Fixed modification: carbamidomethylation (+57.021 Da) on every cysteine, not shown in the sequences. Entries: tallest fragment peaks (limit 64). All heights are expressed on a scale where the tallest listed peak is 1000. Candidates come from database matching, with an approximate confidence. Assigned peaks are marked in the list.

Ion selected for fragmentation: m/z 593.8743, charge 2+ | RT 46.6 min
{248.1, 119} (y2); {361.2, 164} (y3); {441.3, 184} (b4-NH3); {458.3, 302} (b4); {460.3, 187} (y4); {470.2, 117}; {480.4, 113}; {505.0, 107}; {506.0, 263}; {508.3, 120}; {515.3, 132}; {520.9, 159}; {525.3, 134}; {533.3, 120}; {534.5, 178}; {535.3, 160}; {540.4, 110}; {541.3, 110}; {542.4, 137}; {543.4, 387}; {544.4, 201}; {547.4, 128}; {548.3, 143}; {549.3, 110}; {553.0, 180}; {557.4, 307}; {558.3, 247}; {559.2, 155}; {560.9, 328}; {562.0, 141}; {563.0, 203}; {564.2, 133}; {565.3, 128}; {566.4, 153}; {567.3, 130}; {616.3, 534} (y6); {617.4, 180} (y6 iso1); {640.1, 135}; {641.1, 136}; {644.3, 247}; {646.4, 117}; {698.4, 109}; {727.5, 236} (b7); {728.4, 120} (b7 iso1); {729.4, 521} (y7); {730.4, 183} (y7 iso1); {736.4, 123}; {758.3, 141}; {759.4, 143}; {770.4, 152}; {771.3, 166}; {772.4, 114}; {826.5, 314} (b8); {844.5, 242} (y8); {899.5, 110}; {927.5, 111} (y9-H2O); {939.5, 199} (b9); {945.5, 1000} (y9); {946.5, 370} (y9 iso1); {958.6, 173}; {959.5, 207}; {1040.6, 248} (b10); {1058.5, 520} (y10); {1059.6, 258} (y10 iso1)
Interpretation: KLTDIGVVLTK (confidence 99%)
Modified residues: none
Chemical formula: C54H99N13O16
Calculated monoisotopic mass: 1185.7333 Da
Precursor mass error: +0.7 ppm
Share of listed intensity explained: 46%
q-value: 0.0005
Protein match: ATP-dependent 6-phosphofructokinase (pfk, Q4E657)
Residues whose order the peaks leave open: G6-V7

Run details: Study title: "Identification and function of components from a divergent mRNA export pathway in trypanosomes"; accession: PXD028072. This one is from Trypanosoma cruzi Dm28c. Conditions of this sample: strain: Dm28c; genotype: wild type. Digestion enzyme: trypsin. These spectra were measured on LTQ Orbitrap XL ETD. Fragment masses are of low resolution, good to about 0.5 m/z.